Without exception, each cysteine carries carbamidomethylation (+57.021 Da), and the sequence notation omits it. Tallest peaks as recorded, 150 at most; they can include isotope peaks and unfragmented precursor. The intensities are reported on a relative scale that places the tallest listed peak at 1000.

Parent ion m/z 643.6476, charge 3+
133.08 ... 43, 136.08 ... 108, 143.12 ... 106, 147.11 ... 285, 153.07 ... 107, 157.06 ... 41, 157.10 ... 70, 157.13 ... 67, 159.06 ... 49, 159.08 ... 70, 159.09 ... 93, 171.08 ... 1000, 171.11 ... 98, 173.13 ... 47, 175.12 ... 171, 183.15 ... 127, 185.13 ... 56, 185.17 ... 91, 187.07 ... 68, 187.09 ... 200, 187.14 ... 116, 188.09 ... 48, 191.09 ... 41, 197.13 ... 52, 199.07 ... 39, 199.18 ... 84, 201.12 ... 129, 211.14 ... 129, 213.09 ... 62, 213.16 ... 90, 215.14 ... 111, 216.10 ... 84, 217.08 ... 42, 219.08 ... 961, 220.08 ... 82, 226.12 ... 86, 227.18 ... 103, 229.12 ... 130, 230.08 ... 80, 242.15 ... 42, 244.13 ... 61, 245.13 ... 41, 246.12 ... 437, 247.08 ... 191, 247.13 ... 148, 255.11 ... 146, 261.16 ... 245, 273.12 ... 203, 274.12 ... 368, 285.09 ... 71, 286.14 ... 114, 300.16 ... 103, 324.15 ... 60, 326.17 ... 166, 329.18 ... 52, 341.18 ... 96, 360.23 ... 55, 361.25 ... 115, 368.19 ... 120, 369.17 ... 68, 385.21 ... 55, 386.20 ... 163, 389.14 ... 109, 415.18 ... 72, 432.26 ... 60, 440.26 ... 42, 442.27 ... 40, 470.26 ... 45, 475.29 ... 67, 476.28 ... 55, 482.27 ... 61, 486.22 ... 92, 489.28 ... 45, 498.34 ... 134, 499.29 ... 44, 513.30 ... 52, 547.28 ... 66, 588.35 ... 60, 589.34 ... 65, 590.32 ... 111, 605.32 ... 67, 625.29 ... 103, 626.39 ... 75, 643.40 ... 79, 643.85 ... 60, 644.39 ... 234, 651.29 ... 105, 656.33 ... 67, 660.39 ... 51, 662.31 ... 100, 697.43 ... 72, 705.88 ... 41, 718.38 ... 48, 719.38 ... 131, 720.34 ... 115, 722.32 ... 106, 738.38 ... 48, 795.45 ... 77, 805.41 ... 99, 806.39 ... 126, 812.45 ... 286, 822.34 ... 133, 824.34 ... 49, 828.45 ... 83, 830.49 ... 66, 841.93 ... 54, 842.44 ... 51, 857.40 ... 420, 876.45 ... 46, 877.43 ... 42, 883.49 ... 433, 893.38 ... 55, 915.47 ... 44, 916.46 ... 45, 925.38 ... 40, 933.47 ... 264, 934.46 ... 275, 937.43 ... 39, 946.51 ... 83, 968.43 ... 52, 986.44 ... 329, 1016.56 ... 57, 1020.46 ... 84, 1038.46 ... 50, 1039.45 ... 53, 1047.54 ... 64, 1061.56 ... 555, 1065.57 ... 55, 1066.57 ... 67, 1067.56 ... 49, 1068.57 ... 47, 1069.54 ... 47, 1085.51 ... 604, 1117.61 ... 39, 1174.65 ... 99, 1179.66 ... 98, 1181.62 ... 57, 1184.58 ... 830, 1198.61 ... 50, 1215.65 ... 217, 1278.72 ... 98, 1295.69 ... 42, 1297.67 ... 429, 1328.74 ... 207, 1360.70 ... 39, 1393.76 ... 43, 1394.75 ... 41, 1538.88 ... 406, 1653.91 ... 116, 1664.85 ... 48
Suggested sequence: DMGNTLIVVEHDEDTIK - 99%
Calculated monoisotopic mass: 1927.9197 Da; Error: +0.7 ppm; Backbone bonds with an ion: 12 of 16; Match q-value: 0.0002; Species: Streptomyces rimosus; Precursor neutral mass: 1927.921 Da; Residues the ladder does not order: D1-M2, G3-T5, T15-I16
Fragment ions:
  147.11 y(1)
  219.08 a(2)
  220.08 a(2) isotope
  247.08 b(2)
  255.11 internal-GNT-H2O
  273.12 internal-GNT
  329.18 internal-NTL
  361.25 y(3)
  386.20 internal-GNTL
  442.27 internal-NTLI
  476.28 y(4)
  605.32 y(5)
  705.88 y(12)++
  720.34 y(6)
  841.93 y(15)++
  857.40 y(7)
  968.43 y(8)-H2O
  986.44 y(8)
  1085.51 y(9)
  1184.58 y(10)
  1297.67 y(11)
  1664.85 y(15)-H2O

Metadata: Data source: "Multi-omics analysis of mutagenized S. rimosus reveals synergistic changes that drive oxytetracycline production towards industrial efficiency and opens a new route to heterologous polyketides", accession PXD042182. organism=Streptomyces rimosus subsp. rimosus. The sample: material: cells. Cleaved with trypsin. Analysis was carried out on Q Exactive HF. The software merged each recognised isotope cluster into one peak at charge 1.